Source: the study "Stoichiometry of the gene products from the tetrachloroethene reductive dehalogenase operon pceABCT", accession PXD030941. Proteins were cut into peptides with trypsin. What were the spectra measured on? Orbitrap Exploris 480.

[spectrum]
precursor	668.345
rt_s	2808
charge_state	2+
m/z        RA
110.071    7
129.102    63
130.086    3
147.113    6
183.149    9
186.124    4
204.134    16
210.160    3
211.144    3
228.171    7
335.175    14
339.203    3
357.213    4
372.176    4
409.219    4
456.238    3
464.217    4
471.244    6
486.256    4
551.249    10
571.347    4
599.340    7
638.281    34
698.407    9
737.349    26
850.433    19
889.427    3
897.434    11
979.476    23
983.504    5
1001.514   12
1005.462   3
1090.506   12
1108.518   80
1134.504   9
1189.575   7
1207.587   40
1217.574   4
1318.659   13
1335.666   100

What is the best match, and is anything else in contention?
KVEELVSSEMGK, 99%

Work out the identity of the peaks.
147.11 y1 | 204.13 y2 | 335.18 y3 | 464.22 y4 | 551.25 y5 | 638.28 y6 | 737.35 y7 | 850.43 y8 | 979.48 y9 | 1108.52 y10 | 1207.59 y11 | 228.17 b2 | 357.21 b3 | 486.26 b4 | 599.34 b5 | 698.41 b6 | 1001.51 b9 | 1189.58 b11 | 129.10 y1-H2O | 130.09 y1-NH3 | 186.12 y2-H2O | 1090.51 y10-H2O | 210.16 b2-H2O | 211.14 b2-NH3 | 339.20 b3-H2O | 983.50 b9-H2O | 571.35 a5 | 372.18 internal EEL | 471.24 internal VEEL

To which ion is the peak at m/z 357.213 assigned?
The ion at m/z 357.213 is b3, corresponding to the first 3 residues (KVE), charge 1+.

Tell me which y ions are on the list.
y1, y2, y3, y4, y5, y6, y7, y8, y9, y10 and y11.

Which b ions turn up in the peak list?
b2, b3, b4, b5, b6, b9 and b11.

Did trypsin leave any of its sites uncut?
1, located after K1.